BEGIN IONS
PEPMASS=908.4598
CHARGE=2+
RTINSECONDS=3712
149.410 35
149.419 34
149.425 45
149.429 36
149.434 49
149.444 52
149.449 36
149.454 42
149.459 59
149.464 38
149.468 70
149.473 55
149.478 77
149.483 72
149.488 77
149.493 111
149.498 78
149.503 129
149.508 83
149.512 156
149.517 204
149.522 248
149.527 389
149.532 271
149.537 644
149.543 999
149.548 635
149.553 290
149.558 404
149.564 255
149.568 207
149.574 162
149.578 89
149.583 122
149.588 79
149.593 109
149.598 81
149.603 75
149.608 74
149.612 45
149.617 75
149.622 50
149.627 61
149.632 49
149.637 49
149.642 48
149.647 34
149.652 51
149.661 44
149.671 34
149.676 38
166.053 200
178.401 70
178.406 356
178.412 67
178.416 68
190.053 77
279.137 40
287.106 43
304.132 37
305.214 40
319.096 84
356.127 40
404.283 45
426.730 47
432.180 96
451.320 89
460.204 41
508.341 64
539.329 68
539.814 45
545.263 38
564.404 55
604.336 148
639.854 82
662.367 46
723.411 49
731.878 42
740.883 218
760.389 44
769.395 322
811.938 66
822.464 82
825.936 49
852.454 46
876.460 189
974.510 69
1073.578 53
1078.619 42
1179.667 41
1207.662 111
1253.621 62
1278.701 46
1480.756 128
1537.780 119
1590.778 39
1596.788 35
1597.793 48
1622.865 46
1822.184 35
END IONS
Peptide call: [+304.2071]-RFDEILEASDGIM[+15.9949]
Probability correct: 0.99
Modifications: a TMTpro tag on the N-terminus and oxidation on M13; Theoretical neutral mass: 1814.9045 Da; Precursor mass error: +0.3 ppm; Bonds covered: 8 of 12; Protein: Pyruvate kinase PKM (PKM, P14618); Precursor neutral mass: 1814.905 Da; Order taken from the database: R1-D3, S9-D10
Ions assigned:
* 166.053 = y1
* 279.137 = y2
* 305.214 = cleaved tag
* 539.814 = b6^2
* 604.336 = b7^2
* 639.854 = b8^2
* 723.411 = b3
* 731.878 = b10-18^2
* 740.883 = b10^2
* 760.389 = b11-18^2
* 769.395 = b11^2
* 825.936 = b12^2
* 852.454 = b4
* 876.460 = precursor-64^2
* 1078.619 = b6
* 1179.667 = a7
* 1207.662 = b7
* 1278.701 = b8
* 1480.756 = b10
* 1537.780 = b11

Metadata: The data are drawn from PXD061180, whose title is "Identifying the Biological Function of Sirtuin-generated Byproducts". The sample analysed here came from Homo sapiens. Recorded for this sample: strain: HCT116; material: cell lysate; extract: soluble fraction after 48-58 °C heat gradient; multiplexed treatments: water control, O-acetyl-ADP-ribose, ADP-ribose, nicotinamide, NAD, AMP (1 mM each). The protease used was trypsin. Instrument: Orbitrap Fusion Lumos; fragmentation: HCD.